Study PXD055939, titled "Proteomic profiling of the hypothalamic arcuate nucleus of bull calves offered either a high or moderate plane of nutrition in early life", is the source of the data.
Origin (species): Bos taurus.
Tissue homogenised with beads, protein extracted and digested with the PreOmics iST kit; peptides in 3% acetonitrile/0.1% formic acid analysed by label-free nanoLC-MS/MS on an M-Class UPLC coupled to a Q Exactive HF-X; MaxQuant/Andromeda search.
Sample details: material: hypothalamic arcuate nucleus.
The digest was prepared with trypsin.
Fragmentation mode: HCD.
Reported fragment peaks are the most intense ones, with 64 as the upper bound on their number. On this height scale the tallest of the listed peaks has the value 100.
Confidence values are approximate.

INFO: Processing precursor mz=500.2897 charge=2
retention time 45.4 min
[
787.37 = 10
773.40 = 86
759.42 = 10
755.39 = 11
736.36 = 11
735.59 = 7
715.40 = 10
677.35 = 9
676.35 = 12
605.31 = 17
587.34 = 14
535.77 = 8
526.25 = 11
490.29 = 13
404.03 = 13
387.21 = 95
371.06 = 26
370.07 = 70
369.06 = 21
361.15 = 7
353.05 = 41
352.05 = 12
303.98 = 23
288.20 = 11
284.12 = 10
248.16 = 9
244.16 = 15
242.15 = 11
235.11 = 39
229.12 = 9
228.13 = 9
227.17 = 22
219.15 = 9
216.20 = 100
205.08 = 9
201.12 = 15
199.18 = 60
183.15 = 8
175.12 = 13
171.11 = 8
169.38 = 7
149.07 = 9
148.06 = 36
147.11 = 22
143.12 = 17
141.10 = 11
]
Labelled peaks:
- 147.11: y_1
- 199.18: a_2
- 227.17: b_2
- 248.16: y_2
- 284.12: PAD internal
- 387.21: y_7 2+
- 490.29: y_4
- 526.25: PADLE internal
- 605.31: y_5
- 676.35: y_6
- 755.39: y_7-H2O
- 773.40: y_7
Top hit: IIPADLETK - high
PTMs: none
Molecular formula: C45H78N10O15
Monoisotopic mass: 998.5648 Da
Mass error: +0.0 ppm
Intensity explained: 37%
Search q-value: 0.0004
Order taken from the database: L6-E7